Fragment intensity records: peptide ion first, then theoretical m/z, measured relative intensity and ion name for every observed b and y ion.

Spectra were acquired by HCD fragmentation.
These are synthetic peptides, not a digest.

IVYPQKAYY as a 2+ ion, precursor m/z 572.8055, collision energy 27
picco 182.081 int. 27 y1
picco 213.160 int. 100 b2
picco 345.145 int. 8 y2
picco 376.223 int. 12 b3
picco 385.198 int. 44 y6++
picco 400.737 int. 2 b7++
picco 466.729 int. 83 y7++
picco 544.277 int. 12 y4
picco 672.335 int. 8 y5
picco 729.429 int. 1 b6
picco 769.388 int. 91 y6
picco 800.466 int. 12 b7
picco 932.451 int. 68 y7
picco 963.530 int. 10 b8
picco 1031.520 int. 5 y8

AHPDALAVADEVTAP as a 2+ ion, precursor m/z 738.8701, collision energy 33
picco 116.071 int. 100 y1
picco 187.108 int. 49 y2
picco 209.103 int. 49 b2
picco 338.674 int. 9 b7++
picco 388.208 int. 43 b8++
picco 423.727 int. 19 b9++
picco 481.241 int. 32 b10++
picco 492.220 int. 10 b5
picco 545.762 int. 19 b11++
picco 605.304 int. 29 b6
picco 676.341 int. 78 b7
picco 775.410 int. 63 b8
picco 846.447 int. 40 b9
picco 961.474 int. 44 b10
picco 1090.516 int. 80 b11
picco 1189.585 int. 15 b12
picco 1361.670 int. 9 b14

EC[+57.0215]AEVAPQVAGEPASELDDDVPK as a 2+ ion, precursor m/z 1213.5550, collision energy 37
picco 147.113 int. 13 y1
picco 244.166 int. 93 y2
picco 290.081 int. 45 b2
picco 343.234 int. 12 y3
picco 361.118 int. 100 b3
picco 458.261 int. 15 y4
picco 490.160 int. 39 b4
picco 573.288 int. 17 y5
picco 589.229 int. 15 b5
picco 660.266 int. 12 b6
picco 688.315 int. 11 y6
picco 757.319 int. 3 b7
picco 801.399 int. 13 y7
picco 885.377 int. 4 b8
picco 930.441 int. 6 y8
picco 1017.474 int. 11 y9
picco 1088.511 int. 2 y10
picco 1185.563 int. 51 y11
picco 1371.627 int. 17 y13
picco 1442.665 int. 13 y14
picco 1541.733 int. 5 y15
picco 1766.844 int. 10 y17

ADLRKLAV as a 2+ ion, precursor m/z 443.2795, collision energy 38
picco 118.086 int. 100 y1
picco 187.071 int. 31 b2
picco 189.123 int. 76 y2
picco 292.679 int. 4 b5++
picco 293.705 int. 1 y5++
picco 300.155 int. 6 b3
picco 349.221 int. 38 b6++
picco 350.247 int. 47 y6++
picco 384.740 int. 14 b7++
picco 407.761 int. 6 y7++
picco 430.302 int. 8 y4
picco 456.257 int. 41 b4
picco 584.352 int. 99 b5
picco 586.404 int. 21 y5
picco 697.436 int. 53 b6
picco 699.488 int. 37 y6
picco 768.473 int. 13 b7
picco 814.515 int. 24 y7

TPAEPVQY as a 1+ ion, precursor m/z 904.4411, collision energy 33
picco 182.081 int. 3 y1
picco 199.108 int. 23 b2
picco 270.145 int. 43 b3
picco 310.140 int. 72 y2
picco 399.187 int. 87 b4
picco 409.208 int. 14 y3
picco 496.240 int. 18 b5
picco 506.261 int. 100 y4
picco 595.309 int. 22 b6
picco 635.304 int. 8 y5
picco 706.341 int. 3 y6
picco 723.367 int. 11 b7
picco 803.393 int. 7 y7

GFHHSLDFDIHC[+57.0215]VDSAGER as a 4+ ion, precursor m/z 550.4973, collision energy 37
picco 175.119 int. 57 y1
picco 205.097 int. 8 b2
picco 342.156 int. 29 b3
picco 344.151 int. 9 y9+++
picco 361.183 int. 50 y3
picco 397.683 int. 25 b7++
picco 432.220 int. 29 y4
picco 479.215 int. 11 b4
picco 515.722 int. 53 y9++
picco 519.252 int. 96 y5
picco 528.730 int. 23 b9++
picco 566.247 int. 19 b5
picco 572.264 int. 22 y10++
picco 629.778 int. 10 y11++
picco 634.279 int. 67 y6
picco 679.331 int. 19 b6
picco 733.348 int. 57 y7
picco 794.358 int. 23 b7
picco 893.378 int. 100 y8
picco 1030.437 int. 38 y9
picco 1056.453 int. 8 b9
picco 1169.537 int. 10 b10

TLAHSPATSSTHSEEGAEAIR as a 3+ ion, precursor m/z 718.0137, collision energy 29
picco 175.119 int. 6 y1
picco 215.139 int. 19 b2
picco 286.176 int. 4 b3
picco 288.203 int. 3 y2
picco 359.240 int. 7 y3
picco 423.235 int. 19 b4
picco 510.267 int. 31 b5
picco 549.762 int. 16 y10++
picco 559.320 int. 3 y5
picco 596.291 int. 8 b12++
picco 600.286 int. 6 y11++
picco 616.341 int. 18 y6
picco 639.807 int. 6 b13++
picco 643.802 int. 3 y12++
picco 687.318 int. 5 y13++
picco 704.329 int. 5 b14++
picco 737.842 int. 8 y14++
picco 745.384 int. 16 y7
picco 768.850 int. 6 b15++
picco 773.361 int. 4 y15++
picco 797.361 int. 3 b16++
picco 821.887 int. 100 y16++
picco 865.403 int. 73 y17++
picco 874.427 int. 18 y8
picco 897.400 int. 3 b18++
picco 932.919 int. 4 b19++
picco 933.932 int. 20 y18++
picco 961.458 int. 38 y9
picco 969.451 int. 16 y19++
picco 1054.516 int. 5 b11
picco 1098.517 int. 10 y10
picco 1199.565 int. 3 y11
picco 1286.597 int. 4 y12
picco 1642.767 int. 4 y16

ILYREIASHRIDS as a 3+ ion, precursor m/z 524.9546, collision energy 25
picco 106.050 int. 8 y1
picco 221.077 int. 2 y2
picco 227.175 int. 20 b2
picco 314.164 int. 9 y5++
picco 338.195 int. 4 b5++
picco 357.680 int. 13 y6++
picco 393.199 int. 9 y7++
picco 394.737 int. 4 b6++
picco 430.255 int. 3 b7++
picco 449.741 int. 8 y8++
picco 542.301 int. 2 b9++
picco 592.313 int. 3 y10++
picco 620.352 int. 5 b10++
picco 627.321 int. 11 y5
picco 673.844 int. 100 y11++
picco 675.382 int. 14 b5
picco 676.893 int. 2 b11++
picco 714.353 int. 19 y6
picco 730.386 int. 58 y12++
picco 734.407 int. 7 b12++
picco 785.390 int. 10 y7
picco 788.466 int. 6 b6
picco 859.504 int. 6 b7
picco 946.536 int. 3 b8

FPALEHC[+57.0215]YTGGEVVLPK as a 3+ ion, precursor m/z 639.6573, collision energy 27
picco 147.113 int. 7 y1
picco 244.166 int. 76 y2
picco 245.128 int. 20 b2
picco 316.166 int. 9 b3
picco 357.250 int. 15 y3
picco 428.195 int. 17 b7++
picco 429.250 int. 4 b4
picco 450.263 int. 4 y9++
picco 456.318 int. 7 y4
picco 509.726 int. 13 b8++
picco 555.386 int. 7 y5
picco 558.292 int. 4 b5
picco 560.250 int. 11 b9++
picco 588.761 int. 4 b10++
picco 611.810 int. 7 y11++
picco 617.271 int. 6 b11++
picco 680.340 int. 15 y12++
picco 681.793 int. 24 b12++
picco 684.429 int. 4 y6
picco 695.351 int. 9 b6
picco 731.327 int. 26 b13++
picco 741.451 int. 11 y7
picco 744.861 int. 11 y13++
picco 780.861 int. 13 b14++
picco 798.472 int. 44 y8
picco 801.403 int. 24 y14++
picco 836.922 int. 100 y15++
picco 855.382 int. 4 b7
picco 885.448 int. 59 y16++
picco 899.520 int. 37 y9
picco 1018.445 int. 4 b8
picco 1062.583 int. 17 y10
picco 1222.614 int. 6 y11
picco 1362.578 int. 4 b12
picco 1461.647 int. 4 b13

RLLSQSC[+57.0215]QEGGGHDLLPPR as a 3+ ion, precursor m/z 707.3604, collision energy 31
picco 175.119 int. 20 y1
picco 343.203 int. 3 b6++
picco 369.224 int. 100 y3
picco 383.277 int. 8 b3
picco 424.243 int. 14 y7++
picco 470.309 int. 2 b4
picco 482.309 int. 19 y4
picco 509.775 int. 17 y10++
picco 574.296 int. 3 y11++
picco 595.393 int. 18 y5
picco 598.367 int. 15 b5
picco 685.399 int. 11 b6
picco 705.831 int. 11 b13++
picco 710.420 int. 32 y6
picco 718.341 int. 2 y13++
picco 763.344 int. 57 b14++
picco 819.886 int. 35 b15++
picco 845.430 int. 11 b7
picco 847.478 int. 4 y7
picco 876.428 int. 22 b16++
picco 961.521 int. 4 y9
picco 973.488 int. 14 b8
picco 1018.543 int. 24 y10
picco 1102.531 int. 11 b9
picco 1147.585 int. 12 y11
picco 1159.552 int. 4 b10
picco 1273.595 int. 10 b12
picco 1275.644 int. 3 y12

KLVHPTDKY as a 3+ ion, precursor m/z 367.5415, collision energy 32
picco 182.081 int. 90 y1
picco 242.186 int. 10 b2
picco 310.176 int. 83 y2
picco 312.155 int. 83 y5++
picco 341.255 int. 24 b3
picco 380.685 int. 48 y6++
picco 396.224 int. 7 b7++
picco 425.203 int. 45 y3
picco 430.219 int. 7 y7++
picco 478.314 int. 34 b4
picco 486.761 int. 7 y8++
picco 526.251 int. 79 y4
picco 623.304 int. 100 y5
picco 760.362 int. 10 y6
picco 791.441 int. 7 b7